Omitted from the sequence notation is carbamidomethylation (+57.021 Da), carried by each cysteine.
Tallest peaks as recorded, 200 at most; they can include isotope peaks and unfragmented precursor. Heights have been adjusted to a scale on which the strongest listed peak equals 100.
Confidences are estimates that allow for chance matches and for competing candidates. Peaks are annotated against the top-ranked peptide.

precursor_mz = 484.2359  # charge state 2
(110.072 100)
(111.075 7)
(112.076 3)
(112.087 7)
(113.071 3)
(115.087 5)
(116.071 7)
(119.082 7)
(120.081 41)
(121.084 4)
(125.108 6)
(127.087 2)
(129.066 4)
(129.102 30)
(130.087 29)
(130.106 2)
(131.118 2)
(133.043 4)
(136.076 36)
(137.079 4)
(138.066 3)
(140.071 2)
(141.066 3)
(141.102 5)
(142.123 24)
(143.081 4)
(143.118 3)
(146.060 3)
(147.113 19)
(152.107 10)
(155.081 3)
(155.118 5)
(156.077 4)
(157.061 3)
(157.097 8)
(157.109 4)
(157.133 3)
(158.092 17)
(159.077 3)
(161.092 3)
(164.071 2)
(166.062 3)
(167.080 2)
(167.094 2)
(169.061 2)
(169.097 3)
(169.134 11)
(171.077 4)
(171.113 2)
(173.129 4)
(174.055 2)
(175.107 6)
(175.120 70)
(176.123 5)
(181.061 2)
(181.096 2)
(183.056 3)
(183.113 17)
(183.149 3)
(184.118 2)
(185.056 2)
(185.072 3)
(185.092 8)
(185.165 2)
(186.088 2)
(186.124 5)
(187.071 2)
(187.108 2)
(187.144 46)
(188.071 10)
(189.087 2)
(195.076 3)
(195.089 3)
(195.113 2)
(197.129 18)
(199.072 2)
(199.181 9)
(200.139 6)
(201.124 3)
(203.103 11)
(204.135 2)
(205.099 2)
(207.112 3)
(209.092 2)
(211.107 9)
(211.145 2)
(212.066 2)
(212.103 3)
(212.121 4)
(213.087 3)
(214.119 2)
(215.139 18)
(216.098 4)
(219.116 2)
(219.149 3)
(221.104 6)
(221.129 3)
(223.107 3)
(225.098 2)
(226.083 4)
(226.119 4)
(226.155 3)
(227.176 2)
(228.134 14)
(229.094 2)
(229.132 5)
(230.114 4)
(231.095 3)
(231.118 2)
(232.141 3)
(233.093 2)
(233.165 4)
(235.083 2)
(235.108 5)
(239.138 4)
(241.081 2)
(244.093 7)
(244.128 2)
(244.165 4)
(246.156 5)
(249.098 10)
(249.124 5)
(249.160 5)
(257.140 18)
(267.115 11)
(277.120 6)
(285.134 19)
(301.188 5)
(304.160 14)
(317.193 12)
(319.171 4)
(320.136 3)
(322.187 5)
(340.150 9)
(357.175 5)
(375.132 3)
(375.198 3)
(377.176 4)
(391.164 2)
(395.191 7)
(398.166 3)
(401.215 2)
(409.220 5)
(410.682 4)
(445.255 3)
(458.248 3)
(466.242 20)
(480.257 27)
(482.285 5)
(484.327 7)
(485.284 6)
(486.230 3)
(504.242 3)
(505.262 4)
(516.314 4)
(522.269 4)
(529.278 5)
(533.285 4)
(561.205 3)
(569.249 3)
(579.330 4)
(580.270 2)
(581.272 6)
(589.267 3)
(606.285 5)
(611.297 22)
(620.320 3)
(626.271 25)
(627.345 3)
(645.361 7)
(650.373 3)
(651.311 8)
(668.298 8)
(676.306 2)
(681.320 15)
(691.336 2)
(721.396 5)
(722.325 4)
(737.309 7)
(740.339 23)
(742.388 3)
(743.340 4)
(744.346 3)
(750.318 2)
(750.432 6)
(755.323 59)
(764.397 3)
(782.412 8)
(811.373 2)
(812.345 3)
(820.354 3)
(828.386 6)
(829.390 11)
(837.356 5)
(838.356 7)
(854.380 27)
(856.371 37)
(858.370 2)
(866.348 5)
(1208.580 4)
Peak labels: y(1) = 175.12, y(2) = 246.16, y(3) = 317.19, y(4) = 480.26, y(5) = 611.30, y(6) = 740.34, y(7) = 854.38, b(2) = 228.13, b(3) = 357.18, b(6) = 722.33, y(1)-H2O = 157.11, y(1)-NH3 = 158.09, y(2)-NH3 = 229.13, y(7)-NH3 = 837.36, b(2)-NH3 = 211.11, b(3)-NH3 = 340.15, a(2) = 200.14, internal-NEM = 375.13, R-NH3 immonium = 112.09, Y immonium = 136.08, Y immonium M+1 = 137.08, y(1) M+1 = 176.12
Candidate: INEMYAAR, probability 0.99
Theoretical neutral mass: 966.4593 Da
Mass error: -2.1 ppm
Cleavages seen: 7 of 7

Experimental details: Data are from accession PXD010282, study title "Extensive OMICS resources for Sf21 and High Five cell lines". The study covers Spodoptera frugiperda and Trichoplusia ni. Recorded for this sample: strain: Sf21; material: cells; extract: tryptic peptides, high pH reversed-phase prefractionated; method: MaxQuant Andromeda peak list, HCD FTMS. The protein sample was treated with trypsin for digestion. Charge deconvolution was applied to those fragments whose charge was readable.